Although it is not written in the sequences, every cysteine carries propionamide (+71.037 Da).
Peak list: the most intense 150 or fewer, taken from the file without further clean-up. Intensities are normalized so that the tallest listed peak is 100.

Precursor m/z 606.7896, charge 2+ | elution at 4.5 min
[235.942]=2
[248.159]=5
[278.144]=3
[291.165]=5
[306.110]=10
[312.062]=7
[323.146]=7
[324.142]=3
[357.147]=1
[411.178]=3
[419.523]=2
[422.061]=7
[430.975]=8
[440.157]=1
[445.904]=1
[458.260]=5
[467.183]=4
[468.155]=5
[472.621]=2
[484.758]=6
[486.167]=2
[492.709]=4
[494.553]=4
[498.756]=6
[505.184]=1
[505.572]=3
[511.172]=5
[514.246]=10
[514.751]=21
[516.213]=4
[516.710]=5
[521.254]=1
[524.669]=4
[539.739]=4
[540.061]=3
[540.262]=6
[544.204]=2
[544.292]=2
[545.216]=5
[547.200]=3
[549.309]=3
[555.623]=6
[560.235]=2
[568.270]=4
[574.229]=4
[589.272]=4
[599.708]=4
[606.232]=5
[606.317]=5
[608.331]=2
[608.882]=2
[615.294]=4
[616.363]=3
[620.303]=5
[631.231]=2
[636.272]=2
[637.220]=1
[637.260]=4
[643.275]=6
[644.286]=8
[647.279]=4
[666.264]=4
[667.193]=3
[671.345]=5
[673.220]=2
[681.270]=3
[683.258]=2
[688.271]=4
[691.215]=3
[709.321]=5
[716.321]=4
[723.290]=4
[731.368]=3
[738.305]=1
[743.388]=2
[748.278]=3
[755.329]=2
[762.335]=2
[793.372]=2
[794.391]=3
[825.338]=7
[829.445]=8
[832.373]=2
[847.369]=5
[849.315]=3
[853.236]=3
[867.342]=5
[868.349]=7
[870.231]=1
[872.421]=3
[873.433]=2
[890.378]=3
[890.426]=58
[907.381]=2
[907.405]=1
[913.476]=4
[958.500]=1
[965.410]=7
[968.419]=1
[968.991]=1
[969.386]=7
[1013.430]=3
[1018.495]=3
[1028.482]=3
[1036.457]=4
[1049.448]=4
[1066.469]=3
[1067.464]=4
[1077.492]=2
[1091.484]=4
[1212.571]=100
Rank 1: ANHPMDAEVTK, firm, 99%
Modifications: none
Molecular formula: C50H81N15O18S
Calculated monoisotopic mass: 1211.5605 Da
Mass error: +3.4 ppm
Protein: AP-2 complex subunit alpha-1 (AP2A1, O95782)
Protein positions: 895-905
Neutral mass: 1211.565 Da
Order not shown by the fragments: A1-N2, M5-D6, A7-V9
Matched peaks:
y(2)	248.159
b(3)	323.146
y(4)-H2O	458.260
y(9)++	514.246
b(6)	666.264
y(7)	793.372
b(8)-NH3	849.315
y(8)-H2O	872.421
y(8)	890.426
b(9)	965.410
b(10)	1066.469
b(10) M+1	1067.464
prec	1212.571

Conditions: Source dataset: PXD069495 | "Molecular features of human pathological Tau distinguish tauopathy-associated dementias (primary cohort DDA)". The sample was taken from Homo sapiens. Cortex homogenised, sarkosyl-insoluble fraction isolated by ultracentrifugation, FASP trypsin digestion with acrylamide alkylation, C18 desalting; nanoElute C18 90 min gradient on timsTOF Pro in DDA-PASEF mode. Cleavage enzyme: trypsin. Instrument: timsTOF Pro.